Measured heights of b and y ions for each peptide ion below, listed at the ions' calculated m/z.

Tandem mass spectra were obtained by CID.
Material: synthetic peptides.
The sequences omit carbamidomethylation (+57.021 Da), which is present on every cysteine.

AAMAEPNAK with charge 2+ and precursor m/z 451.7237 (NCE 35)
-----
1) 143.081 (4%) "b2"
2) 147.113 (4%) "y1"
3) 215.126 (4%) "y4^2"
4) 218.150 (3%) "y2"
5) 274.122 (14%) "b3"
6) 315.166 (2%) "y6^2"
7) 332.193 (2%) "y3"
8) 345.159 (20%) "b4"
9) 380.687 (100%) "y7^2"
10) 416.205 (11%) "y8^2"
11) 429.246 (36%) "y4"
12) 474.202 (14%) "b5"
13) 558.288 (28%) "y5"
14) 571.254 (2%) "b6"
15) 629.325 (48%) "y6"
16) 685.297 (2%) "b7"
17) 756.334 (4%) "b8"
18) 760.366 (27%) "y7"
19) 831.403 (1%) "y8"
-----

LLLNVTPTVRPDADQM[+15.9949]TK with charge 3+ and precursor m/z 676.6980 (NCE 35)
-----
1) 198.102 (1%) "y3^2"
2) 227.175 (8%) "b2"
3) 340.259 (4%) "b3"
4) 355.163 (1%) "y6^2"
5) 395.196 (1%) "y3"
6) 454.302 (3%) "b4"
7) 523.254 (3%) "y4"
8) 539.253 (4%) "y9^2"
9) 553.371 (11%) "b5"
10) 554.348 (5%) "b10^2"
11) 602.874 (1%) "b11^2"
12) 639.311 (4%) "y11^2"
13) 654.419 (6%) "b6"
14) 660.388 (3%) "b12^2"
15) 687.838 (39%) "y12^2"
16) 695.906 (1%) "b13^2"
17) 709.319 (2%) "y6"
18) 738.362 (100%) "y13^2"
19) 751.471 (1%) "b7"
20) 753.420 (1%) "b14^2"
21) 787.896 (28%) "y14^2"
22) 817.449 (1%) "b15^2"
23) 824.345 (1%) "y7"
24) 844.917 (58%) "y15^2"
25) 852.519 (2%) "b8"
26) 901.459 (78%) "y16^2"
27) 921.398 (2%) "y8"
28) 951.587 (1%) "b9"
29) 958.001 (1%) "y17^2"
30) 1077.499 (1%) "y9"
31) 1107.688 (1%) "b10"
32) 1176.568 (1%) "y10"
33) 1204.741 (1%) "b11"
34) 1319.768 (1%) "b12"
-----

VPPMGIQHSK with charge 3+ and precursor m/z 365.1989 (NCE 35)
-----
1) 147.113 (1%) "y1"
2) 186.106 (1%) "y3^2"
3) 197.128 (9%) "b2"
4) 234.145 (1%) "y2"
5) 250.135 (1%) "y4^2"
6) 294.181 (1%) "b3"
7) 306.677 (1%) "y5^2"
8) 335.188 (1%) "y6^2"
9) 371.204 (1%) "y3"
10) 400.708 (1%) "y7^2"
11) 425.222 (1%) "b4"
12) 430.726 (1%) "b8^2"
13) 449.234 (100%) "y8^2"
14) 474.242 (1%) "b9^2"
15) 482.243 (2%) "b5"
16) 497.761 (27%) "y9^2"
17) 499.262 (1%) "y4"
18) 595.327 (1%) "b6"
19) 612.346 (1%) "y5"
20) 669.368 (1%) "y6"
21) 723.386 (1%) "b7"
22) 800.408 (1%) "y7"
-----

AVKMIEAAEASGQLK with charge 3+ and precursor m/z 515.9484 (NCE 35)
-----
1) 147.113 (2%) "y1"
2) 171.113 (5%) "b2"
3) 223.142 (1%) "y4^2"
4) 260.197 (9%) "y2"
5) 266.658 (4%) "y5^2"
6) 272.170 (6%) "b5^2"
7) 299.208 (6%) "b3"
8) 302.177 (10%) "y6^2"
9) 336.691 (4%) "b6^2"
10) 366.698 (18%) "y7^2"
11) 372.210 (13%) "b7^2"
12) 388.255 (9%) "y3"
13) 402.217 (22%) "y8^2"
14) 407.728 (46%) "b8^2"
15) 430.248 (9%) "b4"
16) 437.735 (11%) "y9^2"
17) 445.277 (100%) "y4"
18) 502.256 (27%) "y10^2"
19) 507.768 (15%) "b10^2"
20) 532.309 (95%) "y5"
21) 543.332 (18%) "b5"
22) 551.284 (73%) "b11^2"
23) 579.795 (3%) "b12^2"
24) 603.346 (86%) "y6"
25) 624.319 (7%) "y12^2"
26) 643.824 (28%) "b13^2"
27) 672.375 (31%) "b6"
28) 688.366 (48%) "y13^2"
29) 700.366 (61%) "b14^2"
30) 732.389 (46%) "y7"
31) 737.900 (2%) "y14^2"
32) 743.412 (28%) "b7"
33) 803.426 (7%) "y8"
34) 814.449 (28%) "b8"
35) 874.463 (2%) "y9"
36) 943.492 (12%) "b9"
37) 1003.505 (1%) "y10"
38) 1014.529 (1%) "b10"
39) 1158.582 (1%) "b12"
-----